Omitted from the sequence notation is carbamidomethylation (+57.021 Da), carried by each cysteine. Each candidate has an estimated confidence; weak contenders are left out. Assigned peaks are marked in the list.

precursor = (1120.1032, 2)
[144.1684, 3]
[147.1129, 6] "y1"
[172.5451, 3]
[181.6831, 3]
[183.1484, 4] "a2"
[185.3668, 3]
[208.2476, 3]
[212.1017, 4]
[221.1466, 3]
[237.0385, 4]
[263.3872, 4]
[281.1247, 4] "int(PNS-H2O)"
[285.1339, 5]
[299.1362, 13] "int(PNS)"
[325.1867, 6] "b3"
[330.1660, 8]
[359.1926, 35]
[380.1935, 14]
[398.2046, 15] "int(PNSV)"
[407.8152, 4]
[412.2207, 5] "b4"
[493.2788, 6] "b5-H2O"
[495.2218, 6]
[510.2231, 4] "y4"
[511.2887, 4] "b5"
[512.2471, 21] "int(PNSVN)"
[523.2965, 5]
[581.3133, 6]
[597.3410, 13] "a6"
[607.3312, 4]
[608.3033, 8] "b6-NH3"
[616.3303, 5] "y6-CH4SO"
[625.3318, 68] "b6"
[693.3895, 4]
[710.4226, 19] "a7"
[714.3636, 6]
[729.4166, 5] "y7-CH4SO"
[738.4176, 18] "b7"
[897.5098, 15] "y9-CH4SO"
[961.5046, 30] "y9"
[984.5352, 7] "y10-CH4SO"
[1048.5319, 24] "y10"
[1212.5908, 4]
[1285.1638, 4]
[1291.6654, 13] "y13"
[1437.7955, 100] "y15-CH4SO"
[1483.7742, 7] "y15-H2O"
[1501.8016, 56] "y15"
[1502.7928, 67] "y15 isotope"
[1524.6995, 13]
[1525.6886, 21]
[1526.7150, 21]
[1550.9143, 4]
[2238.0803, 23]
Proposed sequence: IPNSVNIPLGSVSPALGLM(ox)TDK
ID confidence: 0.90
Elemental formula: C98H167N25O32S; Observed mass: 2238.192 Da; Residues the ladder does not order: I1-N3, P8-L9, G10-V12, P14-L18, M19-D21

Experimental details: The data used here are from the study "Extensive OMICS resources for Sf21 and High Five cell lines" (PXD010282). Species in the dataset: Spodoptera frugiperda and Trichoplusia ni. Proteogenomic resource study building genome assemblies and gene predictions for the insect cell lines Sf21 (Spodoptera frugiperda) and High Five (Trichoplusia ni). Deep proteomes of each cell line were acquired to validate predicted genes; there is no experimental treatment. Sample details: strain: High Five; material: cells; extract: tryptic peptides, high pH reversed-phase prefractionated; method: MaxQuant Andromeda peak list, HCD FTMS. The peptides come from proteins digested with trypsin. Fragment peaks have been charge-reduced to 1+ wherever their charge could be determined.